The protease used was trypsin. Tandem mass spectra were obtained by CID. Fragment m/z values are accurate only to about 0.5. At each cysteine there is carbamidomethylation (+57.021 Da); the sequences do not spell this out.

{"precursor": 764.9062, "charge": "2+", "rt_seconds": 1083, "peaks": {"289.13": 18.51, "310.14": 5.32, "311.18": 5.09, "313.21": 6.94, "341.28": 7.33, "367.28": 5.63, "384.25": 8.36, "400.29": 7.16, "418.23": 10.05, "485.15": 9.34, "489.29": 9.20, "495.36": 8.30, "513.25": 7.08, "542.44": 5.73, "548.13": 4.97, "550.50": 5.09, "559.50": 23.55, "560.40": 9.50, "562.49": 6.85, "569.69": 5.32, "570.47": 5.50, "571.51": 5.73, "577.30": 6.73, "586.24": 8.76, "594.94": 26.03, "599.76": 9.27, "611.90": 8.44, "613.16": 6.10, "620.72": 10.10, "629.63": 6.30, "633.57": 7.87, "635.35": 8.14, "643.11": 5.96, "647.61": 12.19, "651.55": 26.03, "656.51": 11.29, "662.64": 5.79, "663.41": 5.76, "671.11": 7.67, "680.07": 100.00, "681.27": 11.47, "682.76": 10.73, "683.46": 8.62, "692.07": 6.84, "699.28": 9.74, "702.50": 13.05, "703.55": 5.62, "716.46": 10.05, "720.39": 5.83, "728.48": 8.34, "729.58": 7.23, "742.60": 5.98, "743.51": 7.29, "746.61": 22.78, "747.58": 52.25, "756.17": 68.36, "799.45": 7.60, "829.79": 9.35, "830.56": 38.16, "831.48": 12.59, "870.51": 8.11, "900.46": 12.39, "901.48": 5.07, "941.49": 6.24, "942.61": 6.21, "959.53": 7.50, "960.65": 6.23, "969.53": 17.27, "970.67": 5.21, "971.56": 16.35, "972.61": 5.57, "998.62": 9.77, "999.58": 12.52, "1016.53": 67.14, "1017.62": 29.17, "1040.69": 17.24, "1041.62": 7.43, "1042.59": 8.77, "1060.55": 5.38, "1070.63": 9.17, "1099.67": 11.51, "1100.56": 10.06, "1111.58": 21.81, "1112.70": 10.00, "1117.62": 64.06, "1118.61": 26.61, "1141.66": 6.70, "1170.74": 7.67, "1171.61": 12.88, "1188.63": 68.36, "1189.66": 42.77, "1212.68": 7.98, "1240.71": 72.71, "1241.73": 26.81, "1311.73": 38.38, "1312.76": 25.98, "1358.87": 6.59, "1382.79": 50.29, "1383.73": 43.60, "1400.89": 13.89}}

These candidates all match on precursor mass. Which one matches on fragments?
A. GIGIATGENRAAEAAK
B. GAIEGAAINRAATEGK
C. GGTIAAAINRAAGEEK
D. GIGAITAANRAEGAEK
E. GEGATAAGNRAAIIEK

Candidate A.

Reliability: confident, 99%
Explained peaks: {"289.13": "y3", "313.21": "a4", "341.28": "b4", "384.25": "a5", "400.29": "y4-H2O", "418.23": "y4", "489.29": "y5", "495.36": "b6-H2O", "513.25": "b6", "559.50": "y11(2+)", "560.40": "y6", "570.47": "b7", "594.94": "y12(2+)", "651.55": "y13(2+)", "656.51": "b14(2+)", "680.07": "y14(2+)", "699.28": "b8", "716.46": "y7", "756.17": "p-H2O(2+)", "830.56": "y8", "831.48": "y8 M+1", "941.49": "y9-H2O", "959.53": "y9", "969.53": "b10", "970.67": "b10 M+1", "999.58": "y10-NH3", "1016.53": "y10", "1017.62": "y10 M+1", "1040.69": "b11", "1041.62": "b11 M+1", "1111.58": "b12", "1112.70": "b12 M+1", "1117.62": "y11", "1118.61": "y11 M+1", "1170.74": "y12-H2O", "1171.61": "y12-NH3", "1188.63": "y12", "1189.66": "y12 M+1", "1212.68": "a13", "1240.71": "b13", "1241.73": "b13 M+1", "1311.73": "b14", "1312.76": "b14 M+1", "1358.87": "y14", "1382.79": "b15", "1383.73": "b15 M+1"}